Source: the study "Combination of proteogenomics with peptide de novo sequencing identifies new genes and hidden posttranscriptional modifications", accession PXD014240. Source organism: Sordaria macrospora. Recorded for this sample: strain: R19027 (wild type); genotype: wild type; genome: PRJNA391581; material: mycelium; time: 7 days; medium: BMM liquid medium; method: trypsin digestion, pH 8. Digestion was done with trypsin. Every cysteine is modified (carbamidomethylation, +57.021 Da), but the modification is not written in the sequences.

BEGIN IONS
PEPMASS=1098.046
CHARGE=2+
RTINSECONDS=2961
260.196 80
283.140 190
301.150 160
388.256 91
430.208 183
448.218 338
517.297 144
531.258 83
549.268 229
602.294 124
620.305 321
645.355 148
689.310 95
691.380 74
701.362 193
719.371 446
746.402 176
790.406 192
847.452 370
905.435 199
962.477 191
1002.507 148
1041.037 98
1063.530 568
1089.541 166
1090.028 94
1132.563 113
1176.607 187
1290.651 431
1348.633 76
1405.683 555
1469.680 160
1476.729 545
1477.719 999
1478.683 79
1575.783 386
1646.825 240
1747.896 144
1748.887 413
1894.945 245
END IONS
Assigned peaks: 260.20 (y2); 283.14 (b3-H2O); 301.15 (b3); 388.26 (y3); 430.21 (b4-H2O); 448.22 (b4); 517.30 (y4); 531.26 (b5-H2O); 549.27 (b5); 602.29 (b6-H2O); 620.31 (b6); 645.36 (y5); 691.38 (a7); 701.36 (b7-H2O); 719.37 (b7); 746.40 (y6); 790.41 (b8); 847.45 (y7); 905.44 (b9); 962.48 (y8); 1063.53 (y9); 1089.54 (p-NH3(2+)); 1132.56 (b11); 1176.61 (y10); 1290.65 (y11); 1348.63 (b13); 1405.68 (y12); 1476.73 (y13); 1575.78 (y14); 1646.83 (y15); 1894.95 (y17)
Matches:
1) DGKFTAVADNITDTTQEQIK | 99%
Monoisotopic mass: 2194.0754 Da
Matched intensity: 77%
Bond coverage: 16 of 19
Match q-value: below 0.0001
Protein match: Phenylalanine--tRNA ligase alpha subunit (SMACR_09396, A0A8S8ZH54)
Location: 129-148
Organism: Sordaria macrospora